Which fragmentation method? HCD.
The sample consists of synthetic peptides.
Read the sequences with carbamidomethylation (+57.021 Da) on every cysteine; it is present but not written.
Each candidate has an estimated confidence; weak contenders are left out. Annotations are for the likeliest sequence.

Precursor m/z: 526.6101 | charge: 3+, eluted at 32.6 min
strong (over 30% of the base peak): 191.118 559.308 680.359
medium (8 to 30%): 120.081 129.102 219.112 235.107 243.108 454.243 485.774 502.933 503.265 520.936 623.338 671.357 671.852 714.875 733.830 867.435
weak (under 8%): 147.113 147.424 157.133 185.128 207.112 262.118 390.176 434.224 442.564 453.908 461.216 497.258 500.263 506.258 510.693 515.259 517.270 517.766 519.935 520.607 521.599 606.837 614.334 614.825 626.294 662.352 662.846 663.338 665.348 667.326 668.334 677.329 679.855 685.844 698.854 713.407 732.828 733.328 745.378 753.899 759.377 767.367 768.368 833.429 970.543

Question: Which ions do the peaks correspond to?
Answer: 147.113: y1 +K; 970.543: y8; 485.774: y8++; 559.308: y9++ +F; 623.338: y10++ +Q; 680.359: y11++ +N; 453.908: y11+++; 753.899: y12++ +F; 502.933: y12+++; 219.112: b2 +AF; 461.216: b4 +NQ; 129.102: y1-H2O; 614.334: y10-H2O++; 614.825: y10-NH3++; 671.357: y11-H2O++; 671.852: y11-NH3++; 745.378: y12-NH3++; 191.118: a2; 520.607: precursor-H2O+++; 520.936: precursor-NH3+++; 243.108: int(NQ); 262.118: int(FN); 390.176: int(FNQ); 120.081: Imm-F; 454.243: y11+++ isotope; 503.265: y12+++ isotope

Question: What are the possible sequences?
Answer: AFNQFPNLTRQNK (99%)